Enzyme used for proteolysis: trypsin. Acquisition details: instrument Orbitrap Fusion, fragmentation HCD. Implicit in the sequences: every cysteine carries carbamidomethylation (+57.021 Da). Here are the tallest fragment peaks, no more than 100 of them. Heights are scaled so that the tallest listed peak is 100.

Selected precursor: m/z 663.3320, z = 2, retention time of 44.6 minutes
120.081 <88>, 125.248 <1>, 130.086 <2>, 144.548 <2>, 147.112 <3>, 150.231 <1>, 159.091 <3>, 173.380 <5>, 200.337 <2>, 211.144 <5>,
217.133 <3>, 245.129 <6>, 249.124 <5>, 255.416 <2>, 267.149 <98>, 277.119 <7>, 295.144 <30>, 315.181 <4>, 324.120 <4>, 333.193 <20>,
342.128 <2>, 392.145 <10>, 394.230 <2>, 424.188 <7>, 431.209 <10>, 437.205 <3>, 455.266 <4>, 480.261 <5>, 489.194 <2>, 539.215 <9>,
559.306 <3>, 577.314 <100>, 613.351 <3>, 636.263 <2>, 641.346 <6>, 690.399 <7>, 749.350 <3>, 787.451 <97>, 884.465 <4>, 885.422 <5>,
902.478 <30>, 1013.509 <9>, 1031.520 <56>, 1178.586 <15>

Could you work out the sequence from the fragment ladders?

Precursor m/z 663.3320, charge 2+, neutral mass 1324.649 Da.

The y series goes from the C-terminus, and its starting value is water plus a proton (19.018):
y1 147.112: +128.094 = K
y2 333.193: +186.081 = W
y3 480.261: +147.068 = F
y4 577.314: +97.053 = P
y5 690.399: +113.085 = L/I
y6 787.451: +97.052 = P
y7 902.478: +115.027 = D
y8 1031.520: +129.042 = E
y9 1178.586: +147.066 = F
How far from the last y ion to MH+? 147.07 = F

The b series is read from the N-terminus and starts from a proton (1.007):
b2 295.144: +294.137 = perhaps F + F
b3 424.188: +129.044 = E
b4 539.215: +115.027 = D
b5 636.263: +97.048 = P
b6 749.350: +113.087 = L/I

Result: FFEDPLPFWK, 1324.649 Da (calculated). Telling L from I takes more than these masses.

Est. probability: 99%
Fragment assignments:
577.314 y4
267.149 a2
787.451 y6
120.081 imm(F)
1031.520 y8
295.144 b2
902.478 y7
333.193 y2
1178.586 y9
392.145 internal FED
431.209 internal PFW
1013.509 y8-H2O
539.215 b4
424.188 b3
277.119 internal FE
690.399 y5
245.129 internal PF
641.346 internal PLPFW
480.261 y3
249.124 internal FE-CO
211.144 internal PL
884.465 y7-H2O
455.266 internal PLPF
324.120 internal EDP-H2O
315.181 y2-H2O
559.306 y4-H2O
217.133 internal PF-CO
147.112 y1
159.091 imm(W)
749.350 b6
130.086 y1-NH3
636.263 b5
394.230 y6++
342.128 internal EDP